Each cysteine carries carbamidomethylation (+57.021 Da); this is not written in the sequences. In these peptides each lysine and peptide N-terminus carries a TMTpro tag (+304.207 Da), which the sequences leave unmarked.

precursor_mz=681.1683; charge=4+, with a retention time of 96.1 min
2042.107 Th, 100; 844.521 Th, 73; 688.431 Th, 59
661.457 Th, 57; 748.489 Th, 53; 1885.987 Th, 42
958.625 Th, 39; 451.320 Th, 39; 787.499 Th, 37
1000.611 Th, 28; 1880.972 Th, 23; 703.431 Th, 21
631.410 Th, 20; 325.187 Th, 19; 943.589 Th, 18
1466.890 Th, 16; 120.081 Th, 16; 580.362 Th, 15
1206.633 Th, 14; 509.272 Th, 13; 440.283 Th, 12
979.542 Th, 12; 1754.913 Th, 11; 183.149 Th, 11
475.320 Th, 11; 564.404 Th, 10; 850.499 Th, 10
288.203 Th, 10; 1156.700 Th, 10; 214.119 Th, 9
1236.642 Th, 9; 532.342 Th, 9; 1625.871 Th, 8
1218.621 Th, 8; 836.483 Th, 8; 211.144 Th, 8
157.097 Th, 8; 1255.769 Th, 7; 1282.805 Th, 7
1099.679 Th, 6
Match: AVGVGVGVGVGVPSPLNPISPLK (confidence 0.99)
Modified residues: only the fixed ones
Molecular formula: C113[13C]14H215N27[15N]4O33
Monoisotopic mass: 2720.6450 Da
Error: -0.3 ppm
Explained intensity: 64%
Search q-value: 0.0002
Source protein: Cytoplasmic polyadenylation element binding protein 3 (Cpeb3, D4AD99)
Protein positions: 335-357
Taxon: Rattus norvegicus
What each peak is: b(7) 844.521, b(5) 688.431, y(3) 661.457, y(4) 748.489, y(6) 958.625, y(1) 451.320, b(6) 787.499, b(9) 1000.611, b(4) 631.410, int PLN 325.187, b(8) 943.589, y(11) 1466.890, int PSPLN 509.272, int PL-CO 183.149, b(2) 475.320, y(2) 564.404, b(11) 1156.700, int GVG 214.119, b(3) 532.342, int PL 211.144, int VG 157.097, b(12) 1255.769, y(9) 1282.805, b(10) 1099.679

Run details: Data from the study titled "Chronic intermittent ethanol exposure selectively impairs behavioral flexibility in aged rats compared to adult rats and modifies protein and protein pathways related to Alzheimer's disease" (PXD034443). The sample was obtained from Rattus norvegicus. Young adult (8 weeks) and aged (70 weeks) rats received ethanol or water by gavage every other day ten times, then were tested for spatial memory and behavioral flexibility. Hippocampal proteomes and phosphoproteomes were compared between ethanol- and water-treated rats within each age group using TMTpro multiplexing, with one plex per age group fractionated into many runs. Experimental condition: material: hippocampus; time: young adult (8 weeks old at start); tmt mix: ethanol gavage and water gavage rats; fraction: 22. The enzyme used for digestion was trypsin. Instrument | Q Exactive HF.